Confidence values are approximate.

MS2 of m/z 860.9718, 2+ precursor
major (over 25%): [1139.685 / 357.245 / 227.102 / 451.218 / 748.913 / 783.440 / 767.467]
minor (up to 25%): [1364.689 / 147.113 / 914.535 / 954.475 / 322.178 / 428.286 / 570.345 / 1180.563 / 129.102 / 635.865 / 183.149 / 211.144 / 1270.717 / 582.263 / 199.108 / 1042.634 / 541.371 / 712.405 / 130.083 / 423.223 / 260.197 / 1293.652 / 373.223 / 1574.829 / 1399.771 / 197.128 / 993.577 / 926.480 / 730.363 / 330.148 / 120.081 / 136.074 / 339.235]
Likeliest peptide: [Gln->pyro-Glu]-QIPEMPKFPELAPIK (almost certain, 99%)
Calculated monoisotopic mass: 1719.9270 Da
Error: +1.2 ppm
Share of listed intensity explained: 80%
From protein: Uncharacterized protein (POCTA_138.1.T0090058, A0A8S1SCR8)
Position in protein: 6446-6460
Order taken from the database: Q1-I2, P9-E10
Ions assigned: 120.081 [immonium F], 129.102 [y1-H2O], 147.113 [y1], 183.149 [int IP-CO], 197.128 [a2], 199.108 [int PE-CO], 211.144 [int IP], 227.102 [int PE], 260.197 [y2], 322.178 [b3], 373.223 [int PKF], 423.223 [a4], 428.286 [y4], 451.218 [b4], 541.371 [y5], 570.345 [y10++], 582.263 [b5], 635.865 [y11++], 712.405 [int PKFPEL], 730.363 [int PEMPKF], 748.913 [y13++], 767.467 [y7], 914.535 [y8], 926.480 [a8], 954.475 [b8], 1042.634 [y9], 1139.685 [y10], 1180.563 [b10], 1270.717 [y11], 1293.652 [b11], 1364.689 [b12], 1399.771 [y12], 1574.829 [b14]

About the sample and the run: Derived from Paramecium triaurelia. The peptides come from proteins digested with trypsin. Spectrometer: LTQ Orbitrap Elite.